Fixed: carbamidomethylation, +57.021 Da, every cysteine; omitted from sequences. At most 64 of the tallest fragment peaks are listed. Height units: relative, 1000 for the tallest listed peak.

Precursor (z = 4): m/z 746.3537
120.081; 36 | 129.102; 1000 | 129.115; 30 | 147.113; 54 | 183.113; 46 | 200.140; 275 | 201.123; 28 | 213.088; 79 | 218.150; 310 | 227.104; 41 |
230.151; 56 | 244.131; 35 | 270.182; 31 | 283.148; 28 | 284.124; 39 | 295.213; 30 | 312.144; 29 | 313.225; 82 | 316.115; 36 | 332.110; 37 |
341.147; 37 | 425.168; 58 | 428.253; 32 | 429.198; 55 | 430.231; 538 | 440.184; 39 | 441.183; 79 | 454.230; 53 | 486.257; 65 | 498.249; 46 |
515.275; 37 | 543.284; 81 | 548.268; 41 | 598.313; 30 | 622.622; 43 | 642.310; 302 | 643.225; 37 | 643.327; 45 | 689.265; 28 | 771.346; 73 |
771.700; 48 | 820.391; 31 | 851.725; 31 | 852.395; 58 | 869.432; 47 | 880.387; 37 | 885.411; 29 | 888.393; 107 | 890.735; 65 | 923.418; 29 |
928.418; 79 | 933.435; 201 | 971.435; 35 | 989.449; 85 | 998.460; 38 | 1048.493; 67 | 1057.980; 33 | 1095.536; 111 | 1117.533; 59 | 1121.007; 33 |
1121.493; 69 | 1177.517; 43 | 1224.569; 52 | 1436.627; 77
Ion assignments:
147.113  y1 +K
218.150  y2 +A
430.231  y4 +PD
642.310  y6 +PD
869.432  y8 +NI
998.460  y9 +E
1095.536  y10 +P
548.268  y10 2+
820.391  y14 2+
933.435  y16 2+ +PE
622.622  y16 3+
852.395  y22 3+
890.735  y23 3+ +D
928.418  y24 3+ +I
200.140  b2 +AK
313.225  b3 +I
428.253  b4 +D
543.284  b5 +D
888.393  b8 +ETD
989.449  b9 +T
1117.533  b10 +K
880.387  b15 2+
851.725  b22 3+
129.102  y1-H2O
201.123  y2-NH3
183.113  b2-NH3
295.213  b3-H2O
971.435  b9-H2O
1048.493  b18-H2O 2+
213.088  internal PD
227.104  internal PE
230.151  internal TK
244.131  internal DK
284.124  internal PDA
341.147  internal PEN
425.168  internal PDPD
454.230  internal PENI
Ranking: {"AKIDDETDTKPEDWDKPENIPDPDAK": 0.99}
Modifications: none | Elemental formula: C128H196N32O50 | Cleavages seen: 16 of 25 | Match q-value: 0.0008 | Source protein: Calreticulin (calr3b, A0A0R4IL29) | Residues: 224-249 | Residues the ladder does not order: A1-K2, E6-D8, P11-E12, D13-D15, N19-I20, P21-D22, P23-D24

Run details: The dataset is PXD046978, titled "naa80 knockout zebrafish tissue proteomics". Sample from Danio rerio. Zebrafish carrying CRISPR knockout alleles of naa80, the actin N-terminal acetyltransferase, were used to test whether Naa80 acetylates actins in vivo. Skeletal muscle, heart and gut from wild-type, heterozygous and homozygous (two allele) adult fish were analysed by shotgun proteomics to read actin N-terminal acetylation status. The sample: material: gut; genotype: wild type. Protease for the digest: trypsin. The spectra come from Orbitrap Exploris 480, and fragmentation was by HCD.